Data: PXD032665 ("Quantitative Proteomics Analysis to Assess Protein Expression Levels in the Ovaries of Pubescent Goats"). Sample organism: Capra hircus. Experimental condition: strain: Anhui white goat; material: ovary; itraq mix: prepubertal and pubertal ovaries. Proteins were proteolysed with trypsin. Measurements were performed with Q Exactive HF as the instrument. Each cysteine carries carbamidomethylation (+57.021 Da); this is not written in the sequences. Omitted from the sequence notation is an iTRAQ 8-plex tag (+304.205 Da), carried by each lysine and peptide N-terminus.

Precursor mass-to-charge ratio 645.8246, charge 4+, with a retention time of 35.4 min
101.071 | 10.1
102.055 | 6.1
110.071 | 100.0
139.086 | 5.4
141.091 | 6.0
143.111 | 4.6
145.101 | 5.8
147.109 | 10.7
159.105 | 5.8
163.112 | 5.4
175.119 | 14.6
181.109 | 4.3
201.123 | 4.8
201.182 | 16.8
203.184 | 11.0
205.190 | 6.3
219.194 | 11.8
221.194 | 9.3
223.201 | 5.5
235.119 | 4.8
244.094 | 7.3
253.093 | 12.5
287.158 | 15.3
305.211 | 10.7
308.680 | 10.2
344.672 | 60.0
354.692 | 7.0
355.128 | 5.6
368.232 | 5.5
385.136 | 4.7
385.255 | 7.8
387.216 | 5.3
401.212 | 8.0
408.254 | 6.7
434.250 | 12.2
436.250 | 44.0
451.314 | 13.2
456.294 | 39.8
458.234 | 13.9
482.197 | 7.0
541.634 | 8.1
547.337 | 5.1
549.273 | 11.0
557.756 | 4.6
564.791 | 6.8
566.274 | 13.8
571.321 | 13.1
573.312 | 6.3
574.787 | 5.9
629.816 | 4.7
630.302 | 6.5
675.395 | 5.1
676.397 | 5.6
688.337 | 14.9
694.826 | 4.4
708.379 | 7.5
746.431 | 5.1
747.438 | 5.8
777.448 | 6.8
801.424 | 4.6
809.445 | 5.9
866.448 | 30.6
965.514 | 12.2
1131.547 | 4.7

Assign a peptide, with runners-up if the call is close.
MHDLNTDQENLVGTHDAPIR (99%)

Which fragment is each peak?
101.071 [imm Q], 102.055 [imm E], 110.071 [imm H], 175.119 [y(1)], 244.094 [int(DQ)], 253.093 [int(HD)], 287.158 [b(2)²⁺], 305.211 [intact tag], 344.672 [b(3)²⁺], 354.692 [y(6)²⁺], 368.232 [y(3)-NH3], 385.255 [y(3)], 401.212 [b(4)²⁺], 408.254 [a(1)], 436.250 [b(1)], 456.294 [y(4)], 458.234 [b(5)²⁺], 557.756 [b(7)-NH3²⁺], 566.274 [b(7)²⁺], 571.321 [y(5)], 573.312 [b(2)], 630.302 [b(8)²⁺], 688.337 [b(3)], 694.826 [b(9)²⁺], 708.379 [y(6)], 801.424 [b(4)], 866.448 [y(8)], 965.514 [y(9)], 1131.547 [b(7)]

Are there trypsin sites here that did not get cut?
No site was missed.

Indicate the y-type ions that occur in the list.
y1, y3, y4, y5, y6, y8 and y9.

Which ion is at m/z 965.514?
m/z 965.514: y(9), the last 9 residues (VGTHDAPIR), charge 1+.

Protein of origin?
Mitotic checkpoint protein BUB3 (BUB3, A0A8C2SJY5), residues 81 to 100.